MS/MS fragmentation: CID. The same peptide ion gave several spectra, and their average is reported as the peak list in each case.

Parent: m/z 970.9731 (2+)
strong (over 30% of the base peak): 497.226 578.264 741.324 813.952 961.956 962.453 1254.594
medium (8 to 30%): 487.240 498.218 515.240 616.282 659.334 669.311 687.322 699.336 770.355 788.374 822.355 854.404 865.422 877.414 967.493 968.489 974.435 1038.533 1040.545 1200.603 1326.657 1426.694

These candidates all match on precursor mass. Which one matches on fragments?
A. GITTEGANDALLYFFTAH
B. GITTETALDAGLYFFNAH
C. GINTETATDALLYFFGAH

Candidate C: GINTETATDALLYFFGAH.

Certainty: 99%
Interpreted peaks:
m/z 578.264: y5+
m/z 741.324: y6+ +Y
m/z 854.404: y7+ +L
m/z 967.493: y8+ +L
m/z 1038.533: y9+ +A
m/z 1254.594: y11+ +TD
m/z 1426.694: y13+ +TA
m/z 515.240: b5+
m/z 616.282: b6+ +T
m/z 687.322: b7+ +A
m/z 788.374: b8+ +T
m/z 974.435: b10+ +DA
m/z 1200.603: b12+ +LL
m/z 877.414: y16-NH3++
m/z 497.226: b5-H2O+
m/z 498.218: b5-NH3+
m/z 669.311: b7-H2O+
m/z 770.355: b8-H2O+
m/z 487.240: a5+
m/z 659.334: a7+
m/z 961.956: precursor-H2O++
m/z 962.453: precursor-NH3++
m/z 968.489: y8+ M+1